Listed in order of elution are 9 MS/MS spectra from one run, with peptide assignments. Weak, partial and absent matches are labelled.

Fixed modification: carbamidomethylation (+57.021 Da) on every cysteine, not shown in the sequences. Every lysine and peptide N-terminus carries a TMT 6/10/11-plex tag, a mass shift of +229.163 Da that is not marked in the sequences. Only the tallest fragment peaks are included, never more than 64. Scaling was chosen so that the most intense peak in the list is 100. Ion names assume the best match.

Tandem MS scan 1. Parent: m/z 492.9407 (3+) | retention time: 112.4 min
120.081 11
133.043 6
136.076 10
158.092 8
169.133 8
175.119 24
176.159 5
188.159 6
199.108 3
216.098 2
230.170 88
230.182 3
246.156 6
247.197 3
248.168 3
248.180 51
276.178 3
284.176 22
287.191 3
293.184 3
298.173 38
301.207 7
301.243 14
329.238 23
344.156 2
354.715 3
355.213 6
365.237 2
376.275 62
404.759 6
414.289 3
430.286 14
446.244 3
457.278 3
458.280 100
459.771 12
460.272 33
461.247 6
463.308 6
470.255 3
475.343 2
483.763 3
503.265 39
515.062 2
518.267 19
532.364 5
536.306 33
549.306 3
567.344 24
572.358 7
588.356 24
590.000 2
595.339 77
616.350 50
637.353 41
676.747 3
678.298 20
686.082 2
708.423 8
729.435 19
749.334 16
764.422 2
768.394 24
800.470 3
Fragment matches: 376.275 = y1 +K, 536.306 = y2 +C, 637.353 = y3 +T, 768.394 = y4 +M, 329.238 = b1 +V, 458.280 = b2 +E, 595.339 = b3 +H, 298.173 = b3++, 708.423 = b4 +L, 354.715 = b4++, 301.243 = a1, 430.286 = a2, 567.344 = a3, 133.043 = Imm-C(cam), 230.170 = tag ion, 355.213 = b4++ M+1
Candidate: VEHLMTCK with an M+1 precursor
Estimated confidence: high
Other contenders: none found
Order not shown by the fragments: none

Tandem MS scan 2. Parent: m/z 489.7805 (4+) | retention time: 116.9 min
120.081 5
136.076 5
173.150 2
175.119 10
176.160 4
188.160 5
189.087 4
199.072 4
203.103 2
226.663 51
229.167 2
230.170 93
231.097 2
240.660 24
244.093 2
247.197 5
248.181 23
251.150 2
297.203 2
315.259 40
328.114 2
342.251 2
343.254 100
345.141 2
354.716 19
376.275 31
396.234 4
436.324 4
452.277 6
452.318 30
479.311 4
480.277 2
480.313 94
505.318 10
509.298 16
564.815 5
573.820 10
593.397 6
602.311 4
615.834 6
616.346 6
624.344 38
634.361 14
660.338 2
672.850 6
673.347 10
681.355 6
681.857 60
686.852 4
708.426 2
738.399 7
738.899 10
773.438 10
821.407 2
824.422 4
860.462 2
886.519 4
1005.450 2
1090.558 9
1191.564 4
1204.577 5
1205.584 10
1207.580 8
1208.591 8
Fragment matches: 376.275 = y1 +K, 505.318 = y2 +E, 634.361 = y3 +E, 452.277 = y5++ +LR, 509.298 = y6++ +N, 573.820 = y7++ +E, 624.344 = y8++ +T, 681.857 = y9++ +D, 738.399 = y10++ +I, 343.254 = b1 +L, 480.313 = b2 +H, 240.660 = b2++, 593.397 = b3 +I, 297.203 = b3++, 708.426 = b4 +D, 354.716 = b4++, 616.346 = y3-H2O, 773.438 = y4-NH3, 886.519 = y5-NH3, 564.815 = y7-H2O++, 615.834 = y8-NH3++, 672.850 = y9-H2O++, 673.347 = y9-NH3++, 396.234 = b5-H2O++, 315.259 = a1, 452.318 = a2, 203.103 = internal-TE-CO, 231.097 = internal-TE, 244.093 = internal-EN, 251.150 = internal-HI, 345.141 = internal-TEN, 230.170 = tag ion, 738.899 = y10++ M+1
Candidate: LHIDTENLREEK with an M+1 precursor
Estimated confidence: high
Other contenders: none found
Order not shown by the fragments: L8-R9

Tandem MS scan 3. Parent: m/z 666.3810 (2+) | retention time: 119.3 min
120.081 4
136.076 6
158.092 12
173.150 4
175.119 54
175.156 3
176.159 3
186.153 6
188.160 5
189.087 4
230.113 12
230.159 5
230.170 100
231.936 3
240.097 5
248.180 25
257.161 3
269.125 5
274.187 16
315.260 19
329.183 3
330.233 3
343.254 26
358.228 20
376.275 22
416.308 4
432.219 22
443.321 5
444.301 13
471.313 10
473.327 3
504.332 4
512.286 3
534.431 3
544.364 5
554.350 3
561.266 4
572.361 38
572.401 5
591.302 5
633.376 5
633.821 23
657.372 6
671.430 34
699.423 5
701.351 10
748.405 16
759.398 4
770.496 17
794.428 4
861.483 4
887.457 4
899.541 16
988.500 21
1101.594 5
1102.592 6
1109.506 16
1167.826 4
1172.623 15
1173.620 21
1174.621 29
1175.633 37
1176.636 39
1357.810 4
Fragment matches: 175.119 = y1 +R, 432.219 = y3 +QE, 561.266 = y4 +E, 759.398 = y6 +VV, 887.457 = y7 +Q, 988.500 = y8 +T, 343.254 = b1 +L, 444.301 = b2 +T, 572.361 = b3 +Q, 671.430 = b4 +V, 770.496 = b5 +V, 899.541 = b6 +E, 158.092 = y1-NH3, 554.350 = b3-H2O, 315.260 = a1, 416.308 = a2, 544.364 = a3, 657.372 = parent-NH3++, 329.183 = internal-TQV, 230.170 = tag ion
Candidate: LTQVVEQER with an M+1 precursor
Estimated confidence: high
Other contenders: none found
Order not shown by the fragments: Q7-E8

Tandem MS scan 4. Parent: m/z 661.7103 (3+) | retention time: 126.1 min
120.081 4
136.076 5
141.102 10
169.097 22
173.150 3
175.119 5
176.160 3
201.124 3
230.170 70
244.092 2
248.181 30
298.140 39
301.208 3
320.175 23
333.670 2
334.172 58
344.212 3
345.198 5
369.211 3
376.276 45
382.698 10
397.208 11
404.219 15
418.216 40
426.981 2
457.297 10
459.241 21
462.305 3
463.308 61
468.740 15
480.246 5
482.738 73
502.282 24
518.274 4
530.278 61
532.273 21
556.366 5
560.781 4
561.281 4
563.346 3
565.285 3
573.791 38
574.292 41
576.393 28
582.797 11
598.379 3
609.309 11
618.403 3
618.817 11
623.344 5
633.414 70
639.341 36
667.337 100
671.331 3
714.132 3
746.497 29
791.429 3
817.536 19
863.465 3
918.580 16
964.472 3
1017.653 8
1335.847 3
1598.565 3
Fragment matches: 376.276 = y1 +K, 463.308 = y2 +S, 576.393 = y3 +I, 633.414 = y4 +G, 746.497 = y5 +L, 817.536 = y6 +A, 918.580 = y7 +T, 1017.653 = y8 +V, 345.198 = b1 +D, 459.241 = b2 +N, 530.278 = b3 +A, 667.337 = b4 +H, 334.172 = b4++, 382.698 = b5++ +P, 418.216 = b6++ +A, 964.472 = b7 +E, 482.738 = b7++, 532.273 = b8++ +V, 582.797 = b9++ +T, 573.791 = b9-H2O++, 609.309 = b10-H2O++, 502.282 = a3, 639.341 = a4, 141.102 = internal-PA-CO, 169.097 = internal-PA, 201.124 = internal-VT, 298.140 = internal-PAE, 397.208 = internal-PAEV, 230.170 = tag ion, 574.292 = b9-H2O++ M+1
Candidate: DNAHPAEVTALGISK with an M+2 precursor
Estimated confidence: high
Other contenders: none found
Order not shown by the fragments: none

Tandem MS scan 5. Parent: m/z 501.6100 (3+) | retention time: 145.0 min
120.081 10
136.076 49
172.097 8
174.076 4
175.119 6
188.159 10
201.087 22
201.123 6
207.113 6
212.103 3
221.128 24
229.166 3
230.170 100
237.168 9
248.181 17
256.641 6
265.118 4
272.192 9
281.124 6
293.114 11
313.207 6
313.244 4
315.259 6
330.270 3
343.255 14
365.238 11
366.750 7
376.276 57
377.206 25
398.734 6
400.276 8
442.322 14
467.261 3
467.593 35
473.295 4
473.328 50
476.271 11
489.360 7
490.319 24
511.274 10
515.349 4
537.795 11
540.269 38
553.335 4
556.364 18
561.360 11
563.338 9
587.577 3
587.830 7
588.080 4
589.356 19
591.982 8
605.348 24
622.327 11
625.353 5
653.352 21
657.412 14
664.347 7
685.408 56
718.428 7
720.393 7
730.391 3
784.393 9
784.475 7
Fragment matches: 376.276 = y1 +K, 490.319 = y2 +N, 605.348 = y3 +D, 718.428 = y4 +L, 377.206 = b1 +M[Oxidation], 540.269 = b2 +Y, 653.352 = b3 +L, 784.393 = b4 +M, 473.295 = y2-NH3, 476.271 = b2-CH4SO, 589.356 = b3-CH4SO, 720.393 = b4-CH4SO, 625.353 = a3, 136.076 = Imm-Y, 230.170 = tag ion
Candidate: M[Oxidation]YLMLDNK with an M+1 precursor
Estimated confidence: high
Other contenders: none found
Order not shown by the fragments: none

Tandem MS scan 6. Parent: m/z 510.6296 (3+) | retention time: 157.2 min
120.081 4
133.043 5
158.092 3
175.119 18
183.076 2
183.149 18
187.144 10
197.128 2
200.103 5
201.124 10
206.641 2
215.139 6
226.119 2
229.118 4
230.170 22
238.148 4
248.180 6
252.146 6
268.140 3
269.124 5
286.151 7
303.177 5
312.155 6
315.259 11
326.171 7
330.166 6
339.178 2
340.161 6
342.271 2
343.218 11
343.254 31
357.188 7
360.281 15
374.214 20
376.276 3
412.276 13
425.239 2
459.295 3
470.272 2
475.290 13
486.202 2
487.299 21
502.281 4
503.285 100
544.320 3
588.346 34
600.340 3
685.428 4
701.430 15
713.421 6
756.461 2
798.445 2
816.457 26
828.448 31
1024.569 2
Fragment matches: 175.119 = y1 +R, 303.177 = y2 +Q, 374.214 = y3 +A, 487.299 = y4 +L, 588.346 = y5 +T, 701.430 = y6 +I, 816.457 = y7 +D, 343.254 = b1 +I, 503.285 = b2 +C, 600.340 = b3 +P, 713.421 = b4 +I, 828.448 = b5 +D, 158.092 = y1-NH3, 286.151 = y2-NH3, 357.188 = y3-NH3, 470.272 = y4-NH3, 798.445 = y7-H2O, 1024.569 = b7-H2O, 315.259 = a1, 475.290 = a2, 685.428 = a4, 187.144 = internal-IT-CO, 197.128 = internal-IT-H2O, 200.103 = internal-AQ, 201.124 = internal-ID-CO, 215.139 = internal-IT, 229.118 = internal-ID, 312.155 = internal-DIT-H2O, 326.171 = internal-PID, 330.166 = internal-DIT, 486.202 = internal-CPID, 133.043 = Imm-C(cam), 230.170 = tag ion
Candidate: ICPIDITLAQR with an M+1 precursor
Estimated confidence: high
Other contenders: none found
Order not shown by the fragments: none

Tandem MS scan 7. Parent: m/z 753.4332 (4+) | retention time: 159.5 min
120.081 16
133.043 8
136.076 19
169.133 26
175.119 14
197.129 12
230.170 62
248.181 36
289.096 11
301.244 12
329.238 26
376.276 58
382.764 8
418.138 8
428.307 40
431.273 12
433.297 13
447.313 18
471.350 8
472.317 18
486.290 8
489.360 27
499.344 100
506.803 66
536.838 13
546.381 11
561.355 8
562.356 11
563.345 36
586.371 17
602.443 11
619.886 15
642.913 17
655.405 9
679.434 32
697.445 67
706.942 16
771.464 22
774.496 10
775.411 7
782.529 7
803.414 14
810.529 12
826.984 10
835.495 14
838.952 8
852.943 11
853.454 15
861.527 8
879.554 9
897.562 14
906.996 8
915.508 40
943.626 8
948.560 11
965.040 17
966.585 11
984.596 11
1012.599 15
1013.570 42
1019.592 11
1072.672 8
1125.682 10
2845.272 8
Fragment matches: 376.276 = y1 +K, 447.313 = y2 +A, 546.381 = y3 +V, 943.626 = y7, 472.317 = y7++, 1072.672 = y8 +E, 536.838 = y8++, 586.371 = y9++ +V, 642.913 = y10++ +L, 706.942 = y11++ +Q, 771.464 = y12++ +E, 835.495 = y13++ +Q, 915.508 = y14++ +C, 965.040 = y15++ +V, 1013.570 = y16++ +P, 329.238 = b1 +V, 428.307 = b2 +V, 499.344 = b3 +A, 697.445 = b5 +PT, 810.529 = b6 +I, 897.562 = b7 +S, 984.596 = b8 +S, 826.984 = y13-NH3++, 906.996 = y14-NH3++, 679.434 = b5-H2O, 879.554 = b7-H2O, 966.585 = b8-H2O, 301.244 = a1, 471.350 = a3, 782.529 = a6, 169.133 = internal-PV-CO, 197.129 = internal-PV, 289.096 = internal-CQ, 418.138 = internal-CQE, 133.043 = Imm-C(cam), 230.170 = tag ion
Candidate: VVAPTISSPVCQEQLVEAGRLVAK with an M+1 precursor
Estimated confidence: high
Other contenders: none found
Order not shown by the fragments: P4-T5, A18-L21

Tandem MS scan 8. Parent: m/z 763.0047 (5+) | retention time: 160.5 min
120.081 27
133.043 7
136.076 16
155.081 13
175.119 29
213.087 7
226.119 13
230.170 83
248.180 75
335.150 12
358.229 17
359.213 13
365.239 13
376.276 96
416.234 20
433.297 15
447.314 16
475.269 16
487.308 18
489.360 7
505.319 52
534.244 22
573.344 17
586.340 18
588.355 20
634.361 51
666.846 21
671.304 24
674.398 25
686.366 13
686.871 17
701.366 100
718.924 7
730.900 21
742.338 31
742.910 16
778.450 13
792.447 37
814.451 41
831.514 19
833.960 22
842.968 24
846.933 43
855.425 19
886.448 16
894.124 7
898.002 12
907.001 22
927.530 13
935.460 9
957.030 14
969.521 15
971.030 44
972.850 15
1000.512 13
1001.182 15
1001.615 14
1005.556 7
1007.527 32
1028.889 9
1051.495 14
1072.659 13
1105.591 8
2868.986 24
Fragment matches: 376.276 = y1 +K, 505.319 = y2 +E, 634.361 = y3 +E, 359.213 = b1 +E, 573.344 = b3 +TL, 674.398 = b4 +T, 686.366 = b10++, 742.910 = b11++ +L, 792.447 = b12++ +V, 842.968 = b13++ +T, 907.001 = b14++ +Q, 971.030 = b15++ +Q, 487.308 = y2-H2O, 833.960 = b13-H2O++, 898.002 = b14-H2O++, 133.043 = Imm-C(cam), 230.170 = tag ion, 686.871 = b10++ M+1
Candidate: ETLTPSELRDLVTQQLPHLM[Oxidation]PSNCGLEEK with an M+1 precursor
Estimated confidence: medium
Other contenders: ETLTPSELRDLVTQQLPHLMP[Oxidation]SNCGLEEK with an M+1 precursor (very low); ETLTPSELRDLVTQQLP[Oxidation]HLMPSNCGLEEK with an M+1 precursor (very low)

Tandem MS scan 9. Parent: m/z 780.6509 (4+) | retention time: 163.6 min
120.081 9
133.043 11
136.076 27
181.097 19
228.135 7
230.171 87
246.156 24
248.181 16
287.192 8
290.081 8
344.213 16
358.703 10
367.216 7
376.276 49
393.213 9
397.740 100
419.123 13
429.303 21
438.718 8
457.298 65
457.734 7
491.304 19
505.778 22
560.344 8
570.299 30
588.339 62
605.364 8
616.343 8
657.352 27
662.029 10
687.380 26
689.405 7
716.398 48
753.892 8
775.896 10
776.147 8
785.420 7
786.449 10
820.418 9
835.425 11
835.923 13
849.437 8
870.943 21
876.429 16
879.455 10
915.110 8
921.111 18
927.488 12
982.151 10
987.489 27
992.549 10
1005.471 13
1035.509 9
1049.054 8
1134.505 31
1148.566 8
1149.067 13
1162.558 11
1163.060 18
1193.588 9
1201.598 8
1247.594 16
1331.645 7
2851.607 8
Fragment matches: 376.276 = y1 +K, 491.304 = y2 +D, 246.156 = y2++, 397.740 = y4++ +FR, 505.778 = y6++ +SE, 570.299 = y7++ +E, 879.455 = y12++, 992.549 = y14++ +LI, 662.029 = y14+++, 1201.598 = y17++ +CEE, 287.192 = b1 +G, 344.213 = b2 +G, 457.298 = b3 +L, 588.339 = b4 +M, 716.398 = b5 +Q, 876.429 = b6 +C, 1005.471 = b7 +E, 1134.505 = b8 +E, 1247.594 = b9 +L, 1162.558 = b18++, 753.892 = y10-NH3++, 835.425 = y11-NH3++, 870.943 = y12-NH3++, 927.488 = y13-NH3++, 429.303 = a3, 560.344 = a4, 775.896 = parent-NH3++++, 290.081 = internal-CE, 419.123 = internal-CEE, 120.081 = Imm-F, 133.043 = Imm-C(cam), 136.076 = Imm-Y, 230.171 = tag ion, 776.147 = parent-NH3++++ M+1, 835.923 = y11-NH3++ M+1, 1163.060 = b18++ M+1
Candidate: GGLMQCEELIAYLRDESEFRDK with an M+2 precursor
Estimated confidence: high
Other contenders: none found
Order not shown by the fragments: A11-D15, S17-E18, F19-R20

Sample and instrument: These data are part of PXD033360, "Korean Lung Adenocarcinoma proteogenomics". The sample was taken from Homo sapiens. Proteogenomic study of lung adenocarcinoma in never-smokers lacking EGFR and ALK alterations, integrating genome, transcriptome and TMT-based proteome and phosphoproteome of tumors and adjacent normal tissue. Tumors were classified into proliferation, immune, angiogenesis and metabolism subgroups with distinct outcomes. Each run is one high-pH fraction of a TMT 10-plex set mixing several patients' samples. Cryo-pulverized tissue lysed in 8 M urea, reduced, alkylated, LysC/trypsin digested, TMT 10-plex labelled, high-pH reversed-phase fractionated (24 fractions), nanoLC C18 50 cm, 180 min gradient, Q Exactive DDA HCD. Recorded for this sample: material: lung tissue; clinical group: never-smoker lung adenocarcinoma without EGFR or ALK alteration; extract: tryptic peptides, high-pH reversed-phase fraction, global proteome; fraction: 12. The peptides come from proteins digested with trypsin. The peptide ions were fragmented by HCD; the mass spectrometer was Q Exactive.